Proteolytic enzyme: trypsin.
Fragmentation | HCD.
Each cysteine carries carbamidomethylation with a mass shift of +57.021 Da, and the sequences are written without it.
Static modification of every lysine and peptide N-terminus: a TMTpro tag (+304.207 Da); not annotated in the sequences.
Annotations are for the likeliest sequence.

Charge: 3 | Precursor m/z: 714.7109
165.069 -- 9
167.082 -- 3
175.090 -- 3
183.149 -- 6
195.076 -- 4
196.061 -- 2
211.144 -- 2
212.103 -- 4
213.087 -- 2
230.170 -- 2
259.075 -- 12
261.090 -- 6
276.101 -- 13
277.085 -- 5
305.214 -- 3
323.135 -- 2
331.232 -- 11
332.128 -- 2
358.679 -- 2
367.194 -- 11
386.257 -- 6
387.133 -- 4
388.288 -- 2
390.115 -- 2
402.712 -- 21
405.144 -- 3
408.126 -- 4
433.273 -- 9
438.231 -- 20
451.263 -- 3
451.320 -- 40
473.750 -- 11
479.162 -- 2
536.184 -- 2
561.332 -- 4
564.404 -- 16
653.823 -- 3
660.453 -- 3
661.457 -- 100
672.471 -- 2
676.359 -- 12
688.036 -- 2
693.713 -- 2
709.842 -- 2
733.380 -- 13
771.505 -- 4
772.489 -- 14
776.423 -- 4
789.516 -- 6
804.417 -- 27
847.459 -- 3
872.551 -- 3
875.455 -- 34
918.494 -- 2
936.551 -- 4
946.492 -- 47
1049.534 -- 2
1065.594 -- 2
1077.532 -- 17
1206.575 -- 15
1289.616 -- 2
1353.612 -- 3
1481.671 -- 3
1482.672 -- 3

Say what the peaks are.
661.457,y3
946.492,b7
451.320,y1
875.455,b6
804.417,b5
1077.532,b8
564.404,y2
1206.575,b9
772.489,y4-NH3
276.101,int M(ox)Q
733.380,b4
259.075,int EM(ox)-H2O
676.359,b3
331.232,y3 2+
433.273,b1
183.149,int PL-CO
789.516,y4
261.090,int ME
277.085,int EM(ox)
936.551,y5
408.126,int MEM(ox)
776.423,a5
771.505,y4-H2O
387.133,int EM(ox)Q-H2O
561.332,b2
1353.612,b10
405.144,int EM(ox)Q
305.214,cleaved tag
1482.672,b11 13C
1481.671,b11
872.551,y5-CH4SO
847.459,a6
332.128,int AME
918.494,a7
390.115,int MEM(ox)-H2O
1065.594,y6
1289.616,b10-CH4SO
479.162,int AMEM(ox)
1049.534,a8
536.184,int MEM(ox)Q
211.144,int PL

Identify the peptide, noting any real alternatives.
QQDGAAAMEM(ox)QPLK - 0.99

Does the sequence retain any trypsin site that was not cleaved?
Missed sites: 0.

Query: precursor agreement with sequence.
That is an error of +0.1 ppm, since the calculated m/z is 714.7108.

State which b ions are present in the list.
b1, b2, b3, b4, b5, b6, b7, b8, b9, b10 and b11.

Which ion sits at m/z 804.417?
m/z 804.417 = b5; the first 5 residues (QQDGA), charge 1+.